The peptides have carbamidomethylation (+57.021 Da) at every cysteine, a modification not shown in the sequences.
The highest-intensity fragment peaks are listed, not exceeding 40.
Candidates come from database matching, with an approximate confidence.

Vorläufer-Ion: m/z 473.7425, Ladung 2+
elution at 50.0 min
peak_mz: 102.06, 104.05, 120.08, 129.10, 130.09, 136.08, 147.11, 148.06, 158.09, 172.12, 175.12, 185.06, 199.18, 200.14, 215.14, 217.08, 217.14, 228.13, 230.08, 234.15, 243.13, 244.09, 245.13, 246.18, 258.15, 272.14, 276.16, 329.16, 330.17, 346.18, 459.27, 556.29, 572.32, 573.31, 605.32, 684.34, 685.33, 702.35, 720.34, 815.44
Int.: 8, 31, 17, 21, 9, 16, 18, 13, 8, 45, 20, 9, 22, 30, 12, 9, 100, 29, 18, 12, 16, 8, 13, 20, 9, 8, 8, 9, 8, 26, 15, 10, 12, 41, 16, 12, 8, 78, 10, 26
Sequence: MLENLGNR - 99%
Share of listed intensity explained: 64%
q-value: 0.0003
Protein: Signal recognition particle protein (ffh, D5RDD1)
Location: 1-8
Organism: Fusobacterium nucleatum
Peak labels:
mz,ion
175.12,y(1)
346.18,y(3)
459.27,y(4)
573.31,y(5)
702.35,y(6)
815.44,y(7)
245.13,b(2)
158.09,y(1)-NH3
272.14,y(2)-NH3
329.16,y(3)-NH3
556.29,y(5)-NH3
684.34,y(6)-H2O
685.33,y(6)-NH3
217.14,a(2)
200.14,internal-NL-CO
215.14,internal-LE-CO
228.13,internal-NL
243.13,internal-LE
244.09,internal-EN
102.06,Imm-E
104.05,Imm-M

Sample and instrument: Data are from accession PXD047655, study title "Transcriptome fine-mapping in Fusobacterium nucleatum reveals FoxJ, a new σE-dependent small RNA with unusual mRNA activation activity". Derived from Fusobacterium nucleatum subsp. nucleatum ATCC 23726. Recorded for this sample: strain: ATCC 23726; material: cells; genome: NZ_CP028109.1. Enzymatic digestion was performed using trypsin. Instrument = Orbitrap Fusion; fragmentation = HCD.